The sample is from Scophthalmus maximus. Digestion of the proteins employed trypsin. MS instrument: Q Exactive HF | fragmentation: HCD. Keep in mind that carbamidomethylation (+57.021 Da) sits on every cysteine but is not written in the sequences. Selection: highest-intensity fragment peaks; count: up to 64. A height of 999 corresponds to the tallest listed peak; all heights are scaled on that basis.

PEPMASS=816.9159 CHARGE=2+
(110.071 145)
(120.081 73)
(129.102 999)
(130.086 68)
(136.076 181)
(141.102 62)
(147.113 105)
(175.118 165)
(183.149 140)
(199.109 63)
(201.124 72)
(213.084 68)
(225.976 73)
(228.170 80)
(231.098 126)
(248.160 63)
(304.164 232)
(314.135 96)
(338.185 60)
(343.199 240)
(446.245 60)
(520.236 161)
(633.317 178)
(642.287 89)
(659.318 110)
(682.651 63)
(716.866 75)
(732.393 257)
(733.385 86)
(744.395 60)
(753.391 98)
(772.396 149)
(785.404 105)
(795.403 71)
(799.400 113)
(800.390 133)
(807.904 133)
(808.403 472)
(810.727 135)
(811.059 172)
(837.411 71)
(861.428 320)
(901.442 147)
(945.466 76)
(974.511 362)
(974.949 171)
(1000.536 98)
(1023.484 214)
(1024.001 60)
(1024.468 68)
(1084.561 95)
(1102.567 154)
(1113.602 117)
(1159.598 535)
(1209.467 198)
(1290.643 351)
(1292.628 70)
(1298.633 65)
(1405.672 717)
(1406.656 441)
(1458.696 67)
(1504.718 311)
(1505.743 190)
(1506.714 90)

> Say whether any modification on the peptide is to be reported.
No, there is none to report.

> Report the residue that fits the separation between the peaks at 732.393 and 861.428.
The observed gap, 129.035, agrees with the residue mass of glutamate (E), 129.043.

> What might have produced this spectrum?
KVDMGQLEVLSEER
Est. probability: 99%

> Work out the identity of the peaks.
y1 at 175.118 | int(LS) at 201.124 | b2 at 228.170 | y2 at 304.164 | b3 at 343.199 | y4 at 520.236 | y5 at 633.317 | b6-NH3 at 642.287 | b6 at 659.318 | y6 at 732.393 | b7 at 772.396 | precursor-H2O 2+ at 807.904 | precursor-NH3 2+ at 808.403 | y7 at 861.428 | b8 at 901.442 | y8 at 974.511 | y9-H2O at 1084.561 | y9 at 1102.567 | b10 at 1113.602 | y10 at 1159.598 | y11 at 1290.643 | y12 at 1405.672 | b13 at 1458.696 | y13 at 1504.718

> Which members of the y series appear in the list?
y1, y2, y4, y5, y6, y7, y8, y9, y10, y11, y12 and y13.

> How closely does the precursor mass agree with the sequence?
From the calculated m/z, 816.9167, an error of -1.0 ppm follows.

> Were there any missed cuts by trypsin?
No cut occurred after K1, so the count is 1.